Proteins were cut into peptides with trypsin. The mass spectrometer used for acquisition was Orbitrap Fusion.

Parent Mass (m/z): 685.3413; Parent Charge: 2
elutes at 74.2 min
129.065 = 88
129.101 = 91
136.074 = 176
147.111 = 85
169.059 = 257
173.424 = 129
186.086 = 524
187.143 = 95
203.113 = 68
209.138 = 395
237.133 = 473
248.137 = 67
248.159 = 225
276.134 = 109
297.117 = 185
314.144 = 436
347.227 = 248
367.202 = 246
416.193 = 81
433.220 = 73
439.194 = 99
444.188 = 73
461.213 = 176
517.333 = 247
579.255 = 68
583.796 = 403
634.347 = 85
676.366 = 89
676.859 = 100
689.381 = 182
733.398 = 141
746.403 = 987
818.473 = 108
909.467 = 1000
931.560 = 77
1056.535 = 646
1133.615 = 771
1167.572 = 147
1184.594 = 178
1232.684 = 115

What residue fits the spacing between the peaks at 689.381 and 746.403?
It works out to 57.022, which fits glycine (G) (residue mass 57.021).

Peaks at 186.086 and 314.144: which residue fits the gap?
The gap comes to 128.058. The residue that fits is glutamine (Q), residue mass 128.059.

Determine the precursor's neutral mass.
1368.668 Da, which is the difference m/z − 1.00728 multiplied by 2.

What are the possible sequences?
GQQFYGGDGIVTK
Certainty: confident
Could also be: n/a

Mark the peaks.
  147.111 y1
  248.159 y2
  347.227 y3
  517.333 y5
  689.381 y7
  746.403 y8
  909.467 y9
  1056.535 y10
  1184.594 y11
  186.086 b2
  314.144 b3
  461.213 b4
  129.101 y1-H2O
  1167.572 y11-NH3
  583.796 y11-H2O^2+
  169.059 b2-NH3
  297.117 b3-NH3
  444.188 b4-NH3
  433.220 a4
  248.137 internal QF-CO
  276.134 internal QF
  136.074 imm(Y)
Likely interfering peptide: HVSDLALTVASTR (2+), giving b2 237.133, b4 439.194, y6 634.347, y8 818.473, y9 931.560, y11 1133.615, y12 1232.684